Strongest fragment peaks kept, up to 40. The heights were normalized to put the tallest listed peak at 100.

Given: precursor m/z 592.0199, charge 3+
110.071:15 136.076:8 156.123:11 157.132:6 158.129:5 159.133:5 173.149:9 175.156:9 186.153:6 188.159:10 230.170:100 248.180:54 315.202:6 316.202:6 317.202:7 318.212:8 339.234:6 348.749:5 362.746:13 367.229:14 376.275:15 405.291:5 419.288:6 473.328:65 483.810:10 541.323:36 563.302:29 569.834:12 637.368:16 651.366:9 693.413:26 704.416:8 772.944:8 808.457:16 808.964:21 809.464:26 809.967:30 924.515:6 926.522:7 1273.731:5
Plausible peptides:
1. [TMT6plex]-HK[TMT6plex]LEDGYPK[TMT6plex] - 99%
Monoisotopic mass: 1773.0394 Da
Precursor mass error: -0.8 ppm
Explained intensity: 52%
Bond coverage: 8 of 8
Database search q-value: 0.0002
Measured neutral mass: 1773.038 Da
Order not shown by the fragments: none
Identified fragments:
110.07 → Imm-H
136.08 → Imm-Y
230.17 → tag ion
339.23 → a1
362.75 → b2 2+
367.23 → b1
376.28 → y1
419.29 → b3 2+
473.33 → y2
483.81 → b4 2+
541.32 → b5 2+
569.83 → b6 2+
651.37 → b7 2+
693.41 → y4
704.42 → y8 2+

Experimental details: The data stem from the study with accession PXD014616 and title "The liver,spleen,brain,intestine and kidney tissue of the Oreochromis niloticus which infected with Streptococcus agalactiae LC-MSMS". The specimen is from Oreochromis niloticus niloticus. Digestion was done with trypsin. The mass spectrometer used was Q Exactive, with HCD as the fragmentation method.